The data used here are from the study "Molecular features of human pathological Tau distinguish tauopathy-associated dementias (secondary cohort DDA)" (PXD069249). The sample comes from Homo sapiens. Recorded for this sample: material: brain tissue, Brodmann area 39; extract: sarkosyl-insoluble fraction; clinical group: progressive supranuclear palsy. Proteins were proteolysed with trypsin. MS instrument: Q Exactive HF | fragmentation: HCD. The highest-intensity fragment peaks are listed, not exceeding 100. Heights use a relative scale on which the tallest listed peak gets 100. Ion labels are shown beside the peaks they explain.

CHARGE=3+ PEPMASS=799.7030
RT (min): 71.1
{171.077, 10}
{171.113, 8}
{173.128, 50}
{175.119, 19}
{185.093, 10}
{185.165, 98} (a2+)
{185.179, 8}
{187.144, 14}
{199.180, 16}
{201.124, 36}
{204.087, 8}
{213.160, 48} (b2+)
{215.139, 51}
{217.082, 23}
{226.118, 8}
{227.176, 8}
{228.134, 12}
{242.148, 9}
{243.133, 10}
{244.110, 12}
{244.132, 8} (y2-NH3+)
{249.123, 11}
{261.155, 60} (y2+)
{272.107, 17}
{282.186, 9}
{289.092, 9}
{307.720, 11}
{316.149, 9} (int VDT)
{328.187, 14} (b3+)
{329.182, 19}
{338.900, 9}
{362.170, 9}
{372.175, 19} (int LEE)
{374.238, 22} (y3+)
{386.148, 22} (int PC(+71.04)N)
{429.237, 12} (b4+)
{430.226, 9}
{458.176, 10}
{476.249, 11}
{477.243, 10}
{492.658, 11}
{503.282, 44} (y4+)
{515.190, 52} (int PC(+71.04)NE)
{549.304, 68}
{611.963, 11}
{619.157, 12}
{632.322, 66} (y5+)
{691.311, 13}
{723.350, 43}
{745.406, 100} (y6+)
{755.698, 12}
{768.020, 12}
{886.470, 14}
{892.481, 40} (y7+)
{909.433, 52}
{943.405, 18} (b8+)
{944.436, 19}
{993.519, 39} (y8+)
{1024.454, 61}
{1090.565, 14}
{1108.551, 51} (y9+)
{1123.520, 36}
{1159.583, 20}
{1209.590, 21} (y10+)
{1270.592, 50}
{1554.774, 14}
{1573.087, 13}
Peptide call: IVDTPC(+71.04)NEMNTDTFLEEINK - 0.99
PTMs: propionamide on C6 | Chemical formula: C101H161N25O38S2 | Mass error: -0.2 ppm | Backbone bonds with an ion: 13 of 19 | Protein: Probable aminopeptidase NPEPL1 (NPEPL1, Q8NDH3) | Organism: Homo sapiens
Probably mixed in: SIQFVDWC(+71.04)PTGFK (2+, m/z 799.89): 201.124: b2+ | 329.182: b3+ | 476.249: b4+ | 549.304: y5+ | 723.350: y6+ | 1024.454: y8+ | 1123.520: y9+ | 1270.592: y10+